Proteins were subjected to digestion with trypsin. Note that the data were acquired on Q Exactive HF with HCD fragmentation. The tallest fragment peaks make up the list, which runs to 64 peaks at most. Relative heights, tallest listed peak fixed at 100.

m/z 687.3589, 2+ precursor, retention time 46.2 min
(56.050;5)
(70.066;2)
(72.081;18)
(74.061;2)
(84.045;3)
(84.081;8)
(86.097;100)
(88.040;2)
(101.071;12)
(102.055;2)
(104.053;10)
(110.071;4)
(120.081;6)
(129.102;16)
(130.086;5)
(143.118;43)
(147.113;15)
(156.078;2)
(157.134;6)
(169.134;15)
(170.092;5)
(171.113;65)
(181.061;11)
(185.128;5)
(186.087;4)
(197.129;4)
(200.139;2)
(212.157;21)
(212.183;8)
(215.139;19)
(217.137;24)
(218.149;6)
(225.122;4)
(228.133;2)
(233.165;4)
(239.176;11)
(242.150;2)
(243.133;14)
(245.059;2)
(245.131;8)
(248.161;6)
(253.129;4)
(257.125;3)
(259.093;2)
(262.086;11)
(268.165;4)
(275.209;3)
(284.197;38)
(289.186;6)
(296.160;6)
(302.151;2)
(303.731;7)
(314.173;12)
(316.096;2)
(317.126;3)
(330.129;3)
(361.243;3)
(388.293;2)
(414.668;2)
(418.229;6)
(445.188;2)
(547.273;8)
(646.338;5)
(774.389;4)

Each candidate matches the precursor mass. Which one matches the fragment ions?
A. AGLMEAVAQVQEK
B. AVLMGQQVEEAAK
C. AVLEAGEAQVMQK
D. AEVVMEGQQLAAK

AVLMGQQVEEAAK (B). b and y ions that find a matching peak: 2 for A, 9 for B, 3 for C and 3 for D.

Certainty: 99%
Peak identities: 147.11 (y1) | 218.15 (y2) | 289.19 (y3) | 418.23 (y4) | 547.27 (y5) | 646.34 (y6) | 774.39 (y7) | 171.11 (b2) | 284.20 (b3) | 129.10 (y1-H2O) | 130.09 (y1-NH3) | 200.14 (y2-H2O) | 143.12 (a2) | 186.09 (int(GQ)) | 217.14 (int(LM-CO)) | 228.13 (int(QV)) | 245.13 (int(LM)) | 257.13 (int(QQ)) | 259.09 (int(EE)) | 302.15 (int(LMG)) | 317.13 (int(MGQ)) | 330.13 (int(EEA)) | 445.19 (int(MGQQ)) | 72.08 (Imm-V) | 84.05 (Imm-E-H2O) | 84.08 (Imm-K-NH3) | 86.10 (Imm-L/I) | 101.07 (Imm-Q) | 102.06 (Imm-E) | 104.05 (Imm-M)